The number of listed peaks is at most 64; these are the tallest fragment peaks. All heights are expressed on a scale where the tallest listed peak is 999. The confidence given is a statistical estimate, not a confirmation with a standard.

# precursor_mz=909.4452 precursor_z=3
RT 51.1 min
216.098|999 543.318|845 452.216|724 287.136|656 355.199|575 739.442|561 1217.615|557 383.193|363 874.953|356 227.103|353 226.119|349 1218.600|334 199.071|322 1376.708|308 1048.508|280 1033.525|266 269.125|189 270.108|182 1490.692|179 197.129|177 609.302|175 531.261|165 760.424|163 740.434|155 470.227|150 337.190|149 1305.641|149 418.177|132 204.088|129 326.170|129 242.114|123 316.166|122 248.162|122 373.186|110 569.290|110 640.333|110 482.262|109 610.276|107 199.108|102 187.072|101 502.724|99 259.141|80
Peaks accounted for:
| m/z | ion |
|---|---|
| 248.162 | y2 |
| 760.424 | y7 |
| 1033.525 | y10 |
| 1217.615 | y12 |
| 609.302 | y12++ |
| 1490.692 | y15 |
| 270.108 | b3 |
| 383.193 | b4 |
| 470.227 | b5 |
| 569.290 | b6 |
| 452.216 | b5-H2O |
| 1218.600 | b13-H2O |
| 242.114 | a3 |
| 355.199 | a4 |
| 482.262 | int PVVGE |
Rank 1: [Gln->pyro-Glu]-QGTLSVDGEAPVVGESPSGTDGLNLDTK
Probability: 0.90
Alternative assignments: none found
Elemental formula: C114H184N30O47 | Share of listed intensity explained: 36% | Backbone bonds with an ion: 9 of 27 | Protein's organism: Mus musculus | Precursor neutral mass: 2725.314 Da | Order not fixed by the main ion series: Q1-T3, D7-V13, G14-S16, P17-S18, G19-D21, G22-D26, T27-K28

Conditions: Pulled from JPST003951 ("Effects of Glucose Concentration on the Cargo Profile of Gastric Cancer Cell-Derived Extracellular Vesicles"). The sample derives from Mus musculus. Sample details: strain: GAN-KP gastric cancer cells; material: extracellular vesicles from conditioned medium. Digestion protease: trypsin. Which instrument? Q Exactive.